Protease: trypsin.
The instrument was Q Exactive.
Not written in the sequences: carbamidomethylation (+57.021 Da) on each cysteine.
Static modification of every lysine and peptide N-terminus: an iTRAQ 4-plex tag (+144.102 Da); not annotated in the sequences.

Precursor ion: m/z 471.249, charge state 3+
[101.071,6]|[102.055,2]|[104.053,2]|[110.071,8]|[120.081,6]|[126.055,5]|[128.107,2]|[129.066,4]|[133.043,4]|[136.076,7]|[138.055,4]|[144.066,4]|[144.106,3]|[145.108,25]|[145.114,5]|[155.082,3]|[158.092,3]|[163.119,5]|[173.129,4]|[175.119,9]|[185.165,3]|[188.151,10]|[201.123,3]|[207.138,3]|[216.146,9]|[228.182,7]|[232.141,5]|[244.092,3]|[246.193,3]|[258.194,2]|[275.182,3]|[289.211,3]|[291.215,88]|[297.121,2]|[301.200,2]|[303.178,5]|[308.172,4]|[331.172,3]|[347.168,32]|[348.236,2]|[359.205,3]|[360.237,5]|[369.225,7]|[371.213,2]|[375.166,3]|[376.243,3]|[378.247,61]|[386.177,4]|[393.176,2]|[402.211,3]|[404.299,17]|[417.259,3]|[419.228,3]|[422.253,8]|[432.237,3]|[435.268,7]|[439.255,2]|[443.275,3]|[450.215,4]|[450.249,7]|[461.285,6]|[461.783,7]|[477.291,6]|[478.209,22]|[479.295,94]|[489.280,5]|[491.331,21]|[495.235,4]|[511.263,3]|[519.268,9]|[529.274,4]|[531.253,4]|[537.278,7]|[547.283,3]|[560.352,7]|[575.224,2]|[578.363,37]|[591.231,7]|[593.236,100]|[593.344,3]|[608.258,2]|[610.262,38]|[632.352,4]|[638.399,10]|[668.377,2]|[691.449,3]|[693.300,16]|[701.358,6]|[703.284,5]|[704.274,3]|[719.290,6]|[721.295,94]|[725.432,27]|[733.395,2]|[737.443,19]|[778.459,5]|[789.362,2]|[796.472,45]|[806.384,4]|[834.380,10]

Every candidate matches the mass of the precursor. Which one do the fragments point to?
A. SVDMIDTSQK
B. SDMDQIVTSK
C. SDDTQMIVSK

Pick B, SDMDQIVTSK.

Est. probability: 99%
Explained peaks:
* 291.22 = y1
* 378.25 = y2
* 479.30 = y3
* 578.36 = y4
* 691.45 = y5
* 232.14 = b1
* 347.17 = b2
* 478.21 = b3
* 593.24 = b4
* 721.30 = b5
* 834.38 = b6
* 360.24 = y2-H2O
* 461.29 = y3-H2O
* 560.35 = y4-H2O
* 575.22 = b4-H2O
* 703.28 = b5-H2O
* 704.27 = b5-NH3
* 450.22 = a3
* 693.30 = a5
* 806.38 = a6
* 173.13 = internal VT-CO
* 201.12 = internal VT
* 244.09 = internal DQ
* 101.07 = imm Q
* 104.05 = imm M
* 145.11 = tag ion